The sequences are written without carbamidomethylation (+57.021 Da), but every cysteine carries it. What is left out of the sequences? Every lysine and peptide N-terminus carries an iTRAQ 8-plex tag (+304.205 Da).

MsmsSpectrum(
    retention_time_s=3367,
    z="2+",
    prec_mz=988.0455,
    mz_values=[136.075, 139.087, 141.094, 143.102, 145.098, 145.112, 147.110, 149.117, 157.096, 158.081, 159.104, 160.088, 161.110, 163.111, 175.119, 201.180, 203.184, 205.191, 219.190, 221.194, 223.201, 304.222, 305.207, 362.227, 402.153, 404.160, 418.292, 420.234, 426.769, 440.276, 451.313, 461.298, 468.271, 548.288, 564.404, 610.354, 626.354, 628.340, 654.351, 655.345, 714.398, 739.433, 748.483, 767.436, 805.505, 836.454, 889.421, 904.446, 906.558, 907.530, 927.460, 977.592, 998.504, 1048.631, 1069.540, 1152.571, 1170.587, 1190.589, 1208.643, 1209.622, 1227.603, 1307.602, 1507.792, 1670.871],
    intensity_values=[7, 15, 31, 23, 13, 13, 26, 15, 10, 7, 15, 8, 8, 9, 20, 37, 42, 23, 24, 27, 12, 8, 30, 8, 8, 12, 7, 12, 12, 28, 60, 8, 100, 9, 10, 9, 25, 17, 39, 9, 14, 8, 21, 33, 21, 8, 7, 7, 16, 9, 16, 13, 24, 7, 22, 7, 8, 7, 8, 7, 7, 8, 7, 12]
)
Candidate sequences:
1) YWLCAATGPSIK, probability 99%
Elemental formula: C77[13C]14H143N21[15N]2O23S
Calculated mass: 1974.0858 Da
Precursor error: -4.7 ppm
Protein match: Small ribosomal subunit protein RACK1 (RACK1, P63246)
Location: 246-257
Organism: Sus scrofa
Precursor neutral mass: 1974.076 Da
Annotation: 136.075 = immonium Y, 404.160 = int. CAAT, 440.276 = a1, 451.313 = y1, 468.271 = b1, 564.404 = y2, 626.354 = a2, 654.351 = b2, 739.433 = a3, 748.483 = y4, 767.436 = b3, 805.505 = y5, 906.558 = y6, 927.460 = b4, 977.592 = y7, 998.504 = b5, 1048.631 = y8, 1069.540 = b6, 1152.571 = b7-H2O, 1170.587 = b7, 1208.643 = y9, 1209.622 = b8-H2O, 1227.603 = b8

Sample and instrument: The origin of the sample is Sus scrofa domesticus. Cleavage enzyme: trypsin. Peptides were fragmented with HCD and the spectra were recorded on Orbitrap Fusion.